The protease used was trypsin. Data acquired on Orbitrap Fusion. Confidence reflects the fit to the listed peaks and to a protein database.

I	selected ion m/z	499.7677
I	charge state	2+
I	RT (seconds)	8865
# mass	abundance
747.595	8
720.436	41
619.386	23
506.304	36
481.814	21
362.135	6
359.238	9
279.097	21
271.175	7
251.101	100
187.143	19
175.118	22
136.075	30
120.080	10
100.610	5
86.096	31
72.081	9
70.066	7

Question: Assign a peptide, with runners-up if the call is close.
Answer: DYTLFALR 0.99

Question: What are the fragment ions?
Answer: immonium L/I at 86.096 | immonium F at 120.080 | immonium Y at 136.075 | y1 at 175.118 | a2 at 251.101 | y2-17 at 271.175 | b2 at 279.097 | y3 at 359.238 | b3-18 at 362.135 | y4 at 506.304 | y5 at 619.386 | y6 at 720.436

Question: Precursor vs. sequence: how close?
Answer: Taking 499.7689 as the calculated m/z, the error equals -2.4 ppm.

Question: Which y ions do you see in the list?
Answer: y1, y3, y4, y5 and y6.

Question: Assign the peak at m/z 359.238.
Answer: m/z 359.238 corresponds to y3, i.e. the last 3 residues (ALR), charge 1+.